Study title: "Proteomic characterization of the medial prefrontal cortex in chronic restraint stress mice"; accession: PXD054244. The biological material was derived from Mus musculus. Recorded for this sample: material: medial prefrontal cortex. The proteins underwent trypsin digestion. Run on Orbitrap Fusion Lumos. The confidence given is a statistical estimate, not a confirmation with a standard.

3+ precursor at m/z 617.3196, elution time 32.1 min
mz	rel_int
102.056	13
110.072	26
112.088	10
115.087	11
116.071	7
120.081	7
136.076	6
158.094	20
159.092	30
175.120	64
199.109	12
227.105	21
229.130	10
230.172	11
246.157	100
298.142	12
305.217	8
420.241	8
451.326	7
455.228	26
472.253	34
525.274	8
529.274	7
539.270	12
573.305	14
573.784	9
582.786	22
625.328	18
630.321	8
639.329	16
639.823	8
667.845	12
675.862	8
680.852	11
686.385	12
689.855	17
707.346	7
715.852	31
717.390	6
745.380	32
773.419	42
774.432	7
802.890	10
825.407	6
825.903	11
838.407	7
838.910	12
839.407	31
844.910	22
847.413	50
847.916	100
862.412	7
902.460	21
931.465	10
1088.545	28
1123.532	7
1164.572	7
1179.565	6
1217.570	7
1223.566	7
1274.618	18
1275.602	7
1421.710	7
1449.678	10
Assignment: [TMTpro]-DRGEWESLTPEAR (high, 99%)
Modifications: a TMTpro tag on the N-terminus
Formula: C73[13C]7H125N21[15N]2O27
Intensity explained: 63%
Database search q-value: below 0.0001
Protein's organism: Mus musculus
Observed mass: 1848.937 Da
Order not fixed by the main ion series: P10-E11
Fragment matches:
- 102.056: immonium E
- 112.088: immonium R-NH3
- 158.094: y1-NH3
- 159.092: immonium W
- 175.120: y1
- 199.109: int(TP)
- 227.105: int(PE)
- 229.130: y2-NH3
- 246.157: y2
- 298.142: int(PEA)
- 305.217: whole tag
- 420.241: b1
- 455.228: y4-NH3
- 472.253: y4
- 539.270: b6^2
- 573.305: y5
- 573.784: b7-H2O^2
- 582.786: b7^2
- 630.321: b8-H2O^2
- 639.329: b8^2
- 680.852: b9-H2O^2
- 686.385: y6
- 689.855: b9^2
- 707.346: y12-NH3^2
- 715.852: y12^2
- 745.380: b4-NH3
- 773.419: y7
- 802.890: b11^2
- 838.407: b12^2
- 838.910: b12^2+i
- 902.460: y8
- 931.465: b5-NH3
- 1088.545: y9
- 1164.572: b7
- 1217.570: y10
- 1274.618: y11